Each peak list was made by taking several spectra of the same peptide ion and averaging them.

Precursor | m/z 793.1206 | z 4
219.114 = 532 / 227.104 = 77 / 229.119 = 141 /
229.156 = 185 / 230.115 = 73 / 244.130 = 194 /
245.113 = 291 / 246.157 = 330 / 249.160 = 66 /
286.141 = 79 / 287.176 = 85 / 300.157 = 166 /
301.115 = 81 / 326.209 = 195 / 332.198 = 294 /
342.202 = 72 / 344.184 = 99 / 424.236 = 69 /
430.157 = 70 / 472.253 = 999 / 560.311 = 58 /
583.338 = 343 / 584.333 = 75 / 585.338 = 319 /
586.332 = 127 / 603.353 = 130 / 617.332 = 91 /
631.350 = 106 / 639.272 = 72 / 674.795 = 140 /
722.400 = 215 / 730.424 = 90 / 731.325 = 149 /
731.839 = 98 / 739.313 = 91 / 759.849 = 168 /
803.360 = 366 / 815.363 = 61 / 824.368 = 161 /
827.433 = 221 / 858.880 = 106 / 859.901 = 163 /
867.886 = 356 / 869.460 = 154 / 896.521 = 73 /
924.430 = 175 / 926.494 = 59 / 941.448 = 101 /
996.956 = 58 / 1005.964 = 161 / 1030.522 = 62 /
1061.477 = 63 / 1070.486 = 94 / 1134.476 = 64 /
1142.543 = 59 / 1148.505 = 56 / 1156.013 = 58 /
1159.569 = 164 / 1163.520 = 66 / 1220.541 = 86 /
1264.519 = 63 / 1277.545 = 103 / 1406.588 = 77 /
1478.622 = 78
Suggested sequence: FAIIDAVNGEEYLSGLAEC[Glutathione]FHLPEAR
Match confidence: high
Alternative assignments: none close
Matched intensity: 65%
From protein: Acetate kinase (ackA, P0A6A3)
Location: 18-43
Order not shown by the fragments: F1-A2, I4-D5, G9-E10, G15-L16, P23-E24, A25-R26
Peak labels:
246.157: y2
472.253: y4
585.338: y5
722.400: y6
869.460: y7
1277.545: y8
639.272: y8^2
1406.588: y9
739.313: y10^2
824.368: y12^2
867.886: y13^2
924.430: y14^2
1005.964: y15^2
1070.486: y16^2
1163.520: y18^2
1220.541: y19^2
219.114: b2
332.198: b3
560.311: b5
631.350: b6
730.424: b7
1030.522: b10
1159.569: b11
815.363: y12-H2O^2
858.880: y13-H2O^2
996.956: y15-H2O^2
1061.477: y16-H2O^2
827.433: b8-NH3
1142.543: b11-NH3
603.353: a6
227.104: PE internal
229.119: ID internal
286.141: DAV internal
300.157: IDA internal
301.115: NGE internal
342.202: IID internal
430.157: NGEE internal
586.332: y5 13C

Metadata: This sample is of Escherichia coli origin. The peptide ions were fragmented by HCD.